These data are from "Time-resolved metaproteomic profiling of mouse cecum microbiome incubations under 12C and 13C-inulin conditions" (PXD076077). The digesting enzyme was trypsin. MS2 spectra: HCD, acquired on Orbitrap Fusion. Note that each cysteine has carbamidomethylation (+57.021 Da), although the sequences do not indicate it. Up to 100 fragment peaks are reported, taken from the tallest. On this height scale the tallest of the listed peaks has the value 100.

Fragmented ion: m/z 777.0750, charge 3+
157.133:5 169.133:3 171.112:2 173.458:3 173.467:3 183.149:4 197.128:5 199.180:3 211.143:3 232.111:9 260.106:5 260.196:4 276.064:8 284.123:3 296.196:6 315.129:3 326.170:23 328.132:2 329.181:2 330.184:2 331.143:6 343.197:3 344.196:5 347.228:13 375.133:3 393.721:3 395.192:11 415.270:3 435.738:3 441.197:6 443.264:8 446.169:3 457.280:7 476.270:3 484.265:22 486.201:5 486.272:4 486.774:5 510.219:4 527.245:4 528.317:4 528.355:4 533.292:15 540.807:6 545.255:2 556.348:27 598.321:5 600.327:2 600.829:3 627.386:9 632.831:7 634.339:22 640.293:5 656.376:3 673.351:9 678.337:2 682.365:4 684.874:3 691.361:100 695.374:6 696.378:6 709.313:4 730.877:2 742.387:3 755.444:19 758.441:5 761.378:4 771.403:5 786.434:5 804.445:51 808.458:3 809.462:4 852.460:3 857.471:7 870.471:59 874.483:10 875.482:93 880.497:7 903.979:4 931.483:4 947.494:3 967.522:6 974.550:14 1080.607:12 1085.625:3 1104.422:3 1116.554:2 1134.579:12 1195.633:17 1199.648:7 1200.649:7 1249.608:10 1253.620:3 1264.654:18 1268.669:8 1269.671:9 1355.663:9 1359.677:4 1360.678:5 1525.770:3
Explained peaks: a2 = 169.133, int(VA) = 171.112, int(PL-CO) = 183.149, b2 = 197.128, int(PL) = 211.143, int(CV-CO) = 232.111, int(CV) = 260.106, y2 = 260.196, int(DC) = 276.064, b3 = 296.196, int(AQD) = 315.129, int(DPL) = 326.170, int(IGTG) = 329.181, int(CVA) = 331.143, int(AIGT) = 343.197, int(PVF) = 344.196, y3 = 347.228, int(DCV) = 375.133, y8-H2O++ = 393.721, a4 = 415.270, int(DPLD) = 441.197, b4 = 443.264, int(DCVA) = 446.169, int(PVFI) = 457.280, y4 = 476.270, int(PLDC) = 486.201, int(PVFIA) = 528.317, a5 = 528.355, y5 = 533.292, b5 = 556.348, b6 = 627.386, y6 = 634.339, int(PVFIAQ) = 656.376, y7-H2O = 673.351, y7 = 691.361, b7 = 755.444, parent-NH3+++ = 771.403, y8-H2O = 786.434, y8 = 804.445, b8-H2O = 852.460, y9-H2O = 857.471, b8 = 870.471, y9 = 875.482, b9 = 967.522, y10 = 974.550, b10 = 1080.607, y11 = 1134.579, b11 = 1195.633, y12 = 1249.608, b12 = 1355.663, b14 = 1525.770
Call: VPVFIAQDPLDCVAIGTGESLK
Estimated probability: 95%
Other possibilities: none found
PTMs: only the fixed ones
Chemical formula: C104H169N25O33S
Calculated mass: 2328.2035 Da
Mass error: -0.2 ppm
Explained intensity: 73%
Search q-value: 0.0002